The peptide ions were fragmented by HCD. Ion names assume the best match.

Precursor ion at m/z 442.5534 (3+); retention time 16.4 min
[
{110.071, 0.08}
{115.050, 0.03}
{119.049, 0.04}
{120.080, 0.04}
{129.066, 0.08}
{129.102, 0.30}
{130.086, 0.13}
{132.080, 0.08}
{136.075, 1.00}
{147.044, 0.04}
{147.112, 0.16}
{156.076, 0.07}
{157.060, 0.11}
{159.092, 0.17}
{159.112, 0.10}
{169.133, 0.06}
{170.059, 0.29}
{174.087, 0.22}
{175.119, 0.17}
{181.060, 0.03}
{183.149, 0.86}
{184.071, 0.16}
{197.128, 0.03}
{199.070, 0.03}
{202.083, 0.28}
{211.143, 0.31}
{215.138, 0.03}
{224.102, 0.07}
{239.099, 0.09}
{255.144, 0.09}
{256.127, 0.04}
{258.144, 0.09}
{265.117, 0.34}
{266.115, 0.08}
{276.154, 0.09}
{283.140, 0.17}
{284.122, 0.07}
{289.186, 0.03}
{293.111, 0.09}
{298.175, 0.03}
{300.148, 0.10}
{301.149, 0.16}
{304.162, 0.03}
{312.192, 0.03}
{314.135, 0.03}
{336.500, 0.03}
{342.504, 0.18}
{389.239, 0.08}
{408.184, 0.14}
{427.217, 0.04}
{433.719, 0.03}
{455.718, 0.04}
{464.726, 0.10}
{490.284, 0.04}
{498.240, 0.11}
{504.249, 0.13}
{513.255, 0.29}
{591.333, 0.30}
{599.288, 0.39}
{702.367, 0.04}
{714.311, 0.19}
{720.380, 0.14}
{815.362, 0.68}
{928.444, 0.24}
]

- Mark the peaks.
  110.071: H immonium, 174.087: a2, 175.119: y1, 184.071: b2-H2O, 202.083: b2, 283.140: b3-H2O, 284.122: b3-NH3, 300.148: y5 2+, 301.149: b3, 304.162: y2, 312.192: internal PLT, 342.504: y9 3+, 408.184: y7 2+, 427.217: internal PLTD, 455.718: y8-H2O 2+, 464.726: y8 2+, 498.240: y4, 504.249: y9-H2O 2+, 513.255: y9 2+, 599.288: y5, 714.311: y6, 815.362: y7, 928.444: y8

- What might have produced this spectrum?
  NSVPLTDTGHER
Confidence in the match: 99%